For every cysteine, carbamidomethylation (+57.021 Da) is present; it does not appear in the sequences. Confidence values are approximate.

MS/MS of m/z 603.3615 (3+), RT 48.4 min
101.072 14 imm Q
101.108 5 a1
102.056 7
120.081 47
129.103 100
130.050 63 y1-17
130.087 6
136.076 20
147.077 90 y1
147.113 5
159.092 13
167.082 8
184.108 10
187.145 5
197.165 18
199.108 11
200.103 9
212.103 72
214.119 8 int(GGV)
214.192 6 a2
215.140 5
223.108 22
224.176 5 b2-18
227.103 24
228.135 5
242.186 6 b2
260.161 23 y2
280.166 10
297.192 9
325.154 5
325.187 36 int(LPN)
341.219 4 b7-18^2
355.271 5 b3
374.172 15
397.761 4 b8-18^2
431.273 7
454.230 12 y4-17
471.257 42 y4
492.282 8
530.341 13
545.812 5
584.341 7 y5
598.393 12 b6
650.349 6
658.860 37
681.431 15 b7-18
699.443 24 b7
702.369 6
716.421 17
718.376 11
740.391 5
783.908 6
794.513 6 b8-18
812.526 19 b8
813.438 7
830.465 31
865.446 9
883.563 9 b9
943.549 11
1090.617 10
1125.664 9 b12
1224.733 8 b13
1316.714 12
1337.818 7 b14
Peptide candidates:
- KLLSGVTIAQGGVLPNIQ (almost certain, 99%)
Modifications: none; Chemical formula: C81H142N22O24; Calculated mass: 1807.0567 Da; Mass error: +3.3 ppm; Backbone bonds with an ion: 11 of 17; Measured neutral mass: 1807.063 Da

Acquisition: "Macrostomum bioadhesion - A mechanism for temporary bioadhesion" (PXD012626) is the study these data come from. Source organism: Macrostomum lignano. Sample details: strain: DV1; material: tail tissue; extract: deglycosylated. Peptides were produced with Lys-N as the protease. Mass spectrometer: Q Exactive. Fragmentation method: HCD.